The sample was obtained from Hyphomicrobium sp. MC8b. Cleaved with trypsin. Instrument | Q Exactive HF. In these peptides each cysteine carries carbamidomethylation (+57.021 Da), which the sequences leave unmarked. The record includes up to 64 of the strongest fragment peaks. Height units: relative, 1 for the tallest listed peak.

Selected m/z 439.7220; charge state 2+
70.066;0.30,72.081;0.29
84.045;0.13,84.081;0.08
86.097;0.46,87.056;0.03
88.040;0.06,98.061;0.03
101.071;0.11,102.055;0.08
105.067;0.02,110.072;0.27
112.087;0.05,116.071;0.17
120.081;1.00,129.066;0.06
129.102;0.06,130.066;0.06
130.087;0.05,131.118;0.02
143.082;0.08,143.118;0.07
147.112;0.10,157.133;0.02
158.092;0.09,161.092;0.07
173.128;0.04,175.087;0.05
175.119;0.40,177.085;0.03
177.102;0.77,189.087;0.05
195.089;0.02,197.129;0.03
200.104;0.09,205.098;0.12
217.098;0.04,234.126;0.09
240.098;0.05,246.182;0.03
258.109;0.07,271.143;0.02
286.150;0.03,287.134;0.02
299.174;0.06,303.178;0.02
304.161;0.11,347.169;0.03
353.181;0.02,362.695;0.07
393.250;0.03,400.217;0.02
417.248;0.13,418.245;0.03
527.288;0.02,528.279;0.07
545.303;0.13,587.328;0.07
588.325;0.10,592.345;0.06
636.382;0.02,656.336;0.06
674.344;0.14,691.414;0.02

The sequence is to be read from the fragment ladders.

With a charge of 2+, the precursor at m/z 439.7220 amounts to 877.429 Da as a neutral molecule.

The y-ion series, read from the C-terminus, with a start of 19.018 (water plus a proton):
y1 175.119: +156.101 = R
y2 304.161: +129.042 = E
y3 417.248: +113.087 = L/I
y4 545.303: +128.055 = Q
y5 674.344: +129.041 = E
Delta mass, final y ion to intact peptide (MH+): 204.09 = a gap that may be F + G (this step gives no order)

From these steps alone: <204.09>EQLER. L is written for L/I.

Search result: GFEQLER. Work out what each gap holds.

- GF: calculated 204.090, observed 204.09
Its calculated mass is 877.429 Da, and the precursor gives 877.429.

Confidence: 98%
Interpreted peaks: 84.05 = imm. E-H2O; 86.10 = imm. L/I; 101.07 = imm. Q; 102.06 = imm. E; 112.09 = imm. R-NH3; 120.08 = imm. F; 158.09 = y1-NH3; 175.12 = y1; 177.10 = a2; 205.10 = b2; 240.10 = internal EQ-H2O; 258.11 = internal EQ; 286.15 = y2-H2O; 287.13 = y2-NH3; 304.16 = y2; 400.22 = y3-NH3; 417.25 = y3; 527.29 = y4-H2O; 528.28 = y4-NH3; 545.30 = y4; 656.34 = y5-H2O; 674.34 = y5